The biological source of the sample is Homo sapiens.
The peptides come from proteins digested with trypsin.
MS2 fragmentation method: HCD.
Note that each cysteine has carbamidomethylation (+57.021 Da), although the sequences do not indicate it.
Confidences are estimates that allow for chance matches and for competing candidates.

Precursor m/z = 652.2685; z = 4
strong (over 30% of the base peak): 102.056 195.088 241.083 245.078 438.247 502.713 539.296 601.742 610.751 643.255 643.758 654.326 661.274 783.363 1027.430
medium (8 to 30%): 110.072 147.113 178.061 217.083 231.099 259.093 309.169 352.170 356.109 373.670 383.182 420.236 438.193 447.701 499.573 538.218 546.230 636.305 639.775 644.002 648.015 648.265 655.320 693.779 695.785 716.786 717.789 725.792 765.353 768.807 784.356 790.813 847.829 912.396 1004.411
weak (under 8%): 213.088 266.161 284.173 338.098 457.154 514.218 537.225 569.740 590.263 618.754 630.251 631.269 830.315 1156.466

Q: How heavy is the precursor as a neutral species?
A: 2605.045 Da, from (m/z − 1.00728) × 4.

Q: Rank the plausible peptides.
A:
  GHRHQ(deam)EEESETEEDEEDTPGHK: 0.98

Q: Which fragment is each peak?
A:
mz,ion
438.25,y_4
102.06,imm E
654.33,y_6
643.76,y_11^2 13C
783.36,y_7
661.27,b_11^2
539.30,y_5
610.75,b_10^2
245.08,internal-ED
195.09,b_2
1027.43,y_9
643.26,y_11^2
241.08,internal-Q(deam)E-H2O
502.71,b_8^2
601.74,b_10-H2O^2
546.23,b_9^2
725.79,b_12^2
912.40,y_8
110.07,imm H
648.27,p-NH3^4 13C
847.83,b_14^2
231.10,internal-ET
447.70,y_8-H2O^2
217.08,internal-ES
147.11,y_1
716.79,b_12-H2O^2
1004.41,b_8
373.67,b_6^2
259.09,internal-Q(deam)E
438.19,b_7^2
383.18,y_7-H2O^2
420.24,y_4-H2O
765.35,y_7-H2O
636.31,y_6-H2O
648.02,p-NH3^4
693.78,y_12^2
569.74,y_10-H2O^2
514.22,y_9^2
1156.47,y_10
266.16,y_2-H2O
213.09,internal-ET-H2O
284.17,y_2
537.23,b_9-H2O^2

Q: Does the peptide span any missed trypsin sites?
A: Yes, 1; the enzyme did not cut after R3.